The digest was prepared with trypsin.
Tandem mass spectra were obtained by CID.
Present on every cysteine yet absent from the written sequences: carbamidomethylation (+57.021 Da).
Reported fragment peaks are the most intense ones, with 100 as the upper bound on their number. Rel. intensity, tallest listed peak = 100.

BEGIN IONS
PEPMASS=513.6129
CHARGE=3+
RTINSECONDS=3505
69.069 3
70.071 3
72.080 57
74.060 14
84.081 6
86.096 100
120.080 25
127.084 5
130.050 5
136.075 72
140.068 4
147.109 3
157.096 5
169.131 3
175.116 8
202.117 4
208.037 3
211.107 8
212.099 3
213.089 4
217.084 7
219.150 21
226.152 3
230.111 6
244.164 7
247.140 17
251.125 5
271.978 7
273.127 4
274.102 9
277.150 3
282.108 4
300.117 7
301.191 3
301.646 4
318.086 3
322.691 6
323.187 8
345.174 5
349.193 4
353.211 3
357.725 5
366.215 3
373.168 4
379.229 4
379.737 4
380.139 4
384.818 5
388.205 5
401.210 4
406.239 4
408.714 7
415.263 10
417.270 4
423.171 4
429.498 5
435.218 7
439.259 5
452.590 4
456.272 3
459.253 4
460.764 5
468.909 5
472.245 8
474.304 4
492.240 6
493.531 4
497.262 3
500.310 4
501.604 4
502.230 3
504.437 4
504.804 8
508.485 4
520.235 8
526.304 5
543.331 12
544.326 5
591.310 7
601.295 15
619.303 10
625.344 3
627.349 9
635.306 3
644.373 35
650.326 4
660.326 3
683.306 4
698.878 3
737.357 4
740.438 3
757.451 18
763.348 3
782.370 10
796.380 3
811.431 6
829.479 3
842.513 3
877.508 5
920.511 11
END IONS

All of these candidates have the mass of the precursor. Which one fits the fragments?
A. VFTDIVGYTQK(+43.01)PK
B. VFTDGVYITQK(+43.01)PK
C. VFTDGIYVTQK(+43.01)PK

Choice B (VFTDGVYITQK(+43.01)PK). Count of matched b and y ions: 7 for A, 14 for B and 9 for C.

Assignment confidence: fairly high
Fragment ions:
imm. L/I: 86.096
imm. Y: 136.075
imm. V: 72.080
y5: 644.373
imm. F: 120.080
a2: 219.150
y6: 757.451
b2: 247.140
b6-H2O: 601.295
y1++: 74.060
y4: 543.331
y7: 920.511
b7: 782.370
y3: 415.263
b6: 619.303
int(TDG): 274.102
y5-NH3: 627.349
b5: 520.235
y2: 244.164
a6: 591.310
imm. K-NH3: 84.081
int(TQ): 230.111
y5++: 322.691
a5: 492.240
int(GV): 157.096
y4-NH3: 526.304
y7++: 460.764
int(TQ-CO): 202.117
int(TDGV): 373.168
y6++: 379.229
int(TQK(+43.01)): 401.210
y2-H2O: 226.152
y6-NH3: 740.438
int(TQ-H2O): 212.099
b5-H2O: 502.230